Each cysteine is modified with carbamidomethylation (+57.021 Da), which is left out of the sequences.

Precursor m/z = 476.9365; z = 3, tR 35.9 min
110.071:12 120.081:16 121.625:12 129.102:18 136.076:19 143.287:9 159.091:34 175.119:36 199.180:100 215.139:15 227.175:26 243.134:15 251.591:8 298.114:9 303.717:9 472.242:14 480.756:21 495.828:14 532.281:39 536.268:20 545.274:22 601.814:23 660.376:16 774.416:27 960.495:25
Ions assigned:
199.180 a2
532.281 y4
175.119 y1
159.091 Imm-W
774.416 y6
227.175 b2
960.495 y7
601.814 y9²⁺
545.274 y8²⁺
480.756 y7²⁺
536.268 y8-H2O²⁺
660.376 y5
215.139 internal IE-CO
243.134 internal IE
472.242 y7-NH3²⁺
Best candidate: LIIEWNKTQQR
Assignment confidence: 0.99
Intensity explained: 78%
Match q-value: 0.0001
From protein: Alpha-1,4 glucan phosphorylase (ASPBRDRAFT_671154, A0A1L9UPZ3)
Residues: 111-121
Order not fixed by the main ion series: T8-Q10

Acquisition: The biological source of the sample is Aspergillus brasiliensis CBS 101740. The sample: strain: CBS 101740; material: conidia; treatment: untreated control; dose: 0 J/cm2. The digest was prepared with trypsin. Source instrument: Q Exactive HF.